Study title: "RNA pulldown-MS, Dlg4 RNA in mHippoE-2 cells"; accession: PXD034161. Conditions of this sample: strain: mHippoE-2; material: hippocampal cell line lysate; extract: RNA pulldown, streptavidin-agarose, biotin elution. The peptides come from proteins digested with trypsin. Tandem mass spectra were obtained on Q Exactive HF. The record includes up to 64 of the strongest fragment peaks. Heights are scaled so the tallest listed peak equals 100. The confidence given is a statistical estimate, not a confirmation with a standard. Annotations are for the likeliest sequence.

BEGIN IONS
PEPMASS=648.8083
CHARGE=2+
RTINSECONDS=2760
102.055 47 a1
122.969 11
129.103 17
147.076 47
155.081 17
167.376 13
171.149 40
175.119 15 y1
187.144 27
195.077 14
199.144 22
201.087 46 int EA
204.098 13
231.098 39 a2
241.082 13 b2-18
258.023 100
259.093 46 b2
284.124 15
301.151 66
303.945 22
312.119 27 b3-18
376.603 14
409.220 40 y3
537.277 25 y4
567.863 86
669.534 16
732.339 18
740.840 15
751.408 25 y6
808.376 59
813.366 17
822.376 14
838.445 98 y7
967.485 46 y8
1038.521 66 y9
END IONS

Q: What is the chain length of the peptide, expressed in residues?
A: The peptide has 11 residues.

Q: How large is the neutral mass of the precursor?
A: From (m/z − 1.00728) × 2 we get 1295.602 Da.

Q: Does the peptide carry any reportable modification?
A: No.

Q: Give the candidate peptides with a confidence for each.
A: EEAESTLQSFR
Chance of being right: 99%
Runners-up: -